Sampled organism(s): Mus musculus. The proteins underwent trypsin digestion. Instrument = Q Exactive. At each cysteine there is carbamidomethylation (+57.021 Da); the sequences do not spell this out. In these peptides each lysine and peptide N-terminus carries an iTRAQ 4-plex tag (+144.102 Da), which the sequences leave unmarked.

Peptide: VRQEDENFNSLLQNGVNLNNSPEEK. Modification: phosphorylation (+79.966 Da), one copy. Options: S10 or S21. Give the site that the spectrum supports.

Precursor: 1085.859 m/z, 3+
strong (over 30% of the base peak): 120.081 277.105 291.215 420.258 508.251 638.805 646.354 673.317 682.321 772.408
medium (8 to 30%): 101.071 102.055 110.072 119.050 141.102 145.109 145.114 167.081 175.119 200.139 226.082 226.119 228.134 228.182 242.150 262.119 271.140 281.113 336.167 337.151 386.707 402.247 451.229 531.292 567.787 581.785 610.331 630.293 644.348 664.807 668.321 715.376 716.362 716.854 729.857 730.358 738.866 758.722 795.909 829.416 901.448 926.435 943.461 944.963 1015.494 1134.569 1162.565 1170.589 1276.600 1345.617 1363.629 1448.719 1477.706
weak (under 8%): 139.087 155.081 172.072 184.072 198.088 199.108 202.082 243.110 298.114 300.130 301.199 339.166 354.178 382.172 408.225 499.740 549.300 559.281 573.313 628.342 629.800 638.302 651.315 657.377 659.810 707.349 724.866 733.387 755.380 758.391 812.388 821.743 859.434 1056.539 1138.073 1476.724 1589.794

The ions b10²⁺ at 682.321, b11²⁺ at 738.866 and b15²⁺ at 944.963 fit S21 and not S10. The modification lies on S21, hence VRQEDENFNSLLQNGVNLNNS[Phospho]PEEK.

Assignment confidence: secure
Marked peaks:
| m/z | ion |
|---|---|
| 101.071 | Q immonium |
| 102.055 | E immonium |
| 120.081 | F immonium |
| 145.109 | cleaved tag |
| 172.072 | internal-NG |
| 184.072 | internal-NS-H2O |
| 200.139 | internal-NL-CO |
| 202.082 | internal-NS |
| 228.134 | internal-NL |
| 242.150 | internal-LQ |
| 243.110 | internal-QN |
| 262.119 | internal-NF |
| 271.140 | internal-NGV |
| 291.215 | y1 |
| 300.130 | internal-QNG |
| 386.707 | b5²⁺ |
| 402.247 | y2-H2O |
| 420.258 | y2 |
| 451.229 | b6²⁺ |
| 499.740 | b7-NH3²⁺ |
| 508.251 | b7²⁺ |
| 531.292 | y3-H2O |
| 549.300 | y3 |
| 581.785 | b8²⁺ |
| 628.342 | y4-H2O |
| 629.800 | b9-H2O²⁺ |
| 630.293 | b9-NH3²⁺ |
| 638.805 | b9²⁺ |
| 646.354 | y4 |
| 657.377 | b4 |
| 673.317 | b10-H2O²⁺ |
| 682.321 | b10²⁺ |
| 715.376 | y5-H3PO4 |
| 729.857 | b11-H2O²⁺ |
| 730.358 | b11-NH3²⁺ |
| 738.866 | b11²⁺ |
| 755.380 | b5-NH3 |
| 772.408 | b5 |
| 829.416 | y6-H3PO4 |
| 859.434 | b13²⁺ |
| 901.448 | b6 |
| 943.461 | y7-H3PO4 |
| 944.963 | b15²⁺ |
| 1015.494 | b7 |
| 1056.539 | y8-H3PO4 |
| 1134.569 | a8 |
| 1162.565 | b8 |
| 1170.589 | y9-H3PO4 |
| 1276.600 | b9 |
| 1345.617 | b10-H2O |
| 1363.629 | b10 |
| 1448.719 | a11 |
| 1476.724 | b11 |
| 1589.794 | b12 |